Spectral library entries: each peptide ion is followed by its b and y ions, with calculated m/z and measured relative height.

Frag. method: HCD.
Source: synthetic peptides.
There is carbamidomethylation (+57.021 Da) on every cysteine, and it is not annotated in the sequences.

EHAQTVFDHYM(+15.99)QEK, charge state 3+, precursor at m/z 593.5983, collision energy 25
147.113 6 y1
267.109 47 b2
276.155 1 y2
338.146 11 b3
404.214 1 y3
426.189 15 y6(2+)
466.204 2 b4
483.703 2 y7(2+)
533.241 6 b9(2+)
551.249 14 y4
557.237 15 y8(2+)
567.252 4 b5
606.771 6 y9(2+)
614.773 2 b10(2+)
657.295 26 y10(2+)
666.321 2 b6
688.290 3 b11(2+)
714.313 12 y5
721.324 17 y11(2+)
752.320 2 b12(2+)
756.843 100 y12(2+)
816.841 5 b13(2+)
825.372 2 y13(2+)
851.372 7 y6
928.416 4 b8
966.399 4 y7
1113.467 8 y8
1313.583 1 y10

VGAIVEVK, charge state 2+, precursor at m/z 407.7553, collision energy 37
147.113 55 y1
157.097 87 b2
228.134 30 b3
246.181 100 y2
341.218 38 b4
358.221 9 y7(2+)
375.224 32 y3
440.287 1 b5
474.292 55 y4
569.329 3 b6
587.376 14 y5
658.413 8 y6
715.435 31 y7

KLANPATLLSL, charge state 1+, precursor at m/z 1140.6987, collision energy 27
427.266 7 b4
595.356 13 b6
696.404 27 b7
714.440 29 y7
809.488 63 b8
828.483 9 y8
922.572 100 b9
1009.604 38 b10

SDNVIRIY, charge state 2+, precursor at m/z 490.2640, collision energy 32
182.081 21 y1
203.066 27 b2
295.165 8 y2
317.109 22 b3
343.185 1 b6(2+)
416.178 9 b4
451.266 43 y3
564.350 100 y4
663.419 33 y5
685.363 13 b6
777.462 51 y6
798.447 2 b7
892.489 5 y7

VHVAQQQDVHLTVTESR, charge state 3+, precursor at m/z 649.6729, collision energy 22
237.135 50 b2
262.151 14 y2
336.203 29 b3
471.754 14 y8(2+)
521.288 36 y9(2+)
571.789 14 b10(2+)
628.331 21 b11(2+)
692.357 14 y6
770.889 7 y13(2+)
805.441 7 y7
806.408 64 y14(2+)
843.434 7 b15(2+)
855.942 100 y15(2+)
906.443 14 b8

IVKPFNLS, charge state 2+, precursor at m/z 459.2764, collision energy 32
106.050 29 y1
213.160 40 b2
219.134 16 y2
333.177 4 y3
406.755 4 b7(2+)
577.298 48 y5
585.376 6 b5
699.419 61 b6
705.393 100 y6
804.461 32 y7

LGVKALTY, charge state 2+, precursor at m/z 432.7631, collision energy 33
171.113 18 b2
182.081 100 y1
270.181 5 b3
283.129 29 y2
342.226 2 b7(2+)
376.221 1 y7(2+)
396.213 1 y3
398.276 10 b4
467.250 1 y4
469.313 51 b5
582.397 26 b6
595.345 19 y5
683.445 18 b7
694.413 9 y6
751.435 27 y7

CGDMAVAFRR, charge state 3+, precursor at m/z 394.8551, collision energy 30
175.119 26 y1
218.059 6 b2
275.166 13 y4(2+)
324.701 22 y5(2+)
331.220 1 y2
333.086 8 b3
360.219 68 y6(2+)
425.739 100 y7(2+)
478.288 5 y3
483.253 46 y8(2+)
511.764 94 y9(2+)
549.326 13 y4
719.431 6 y6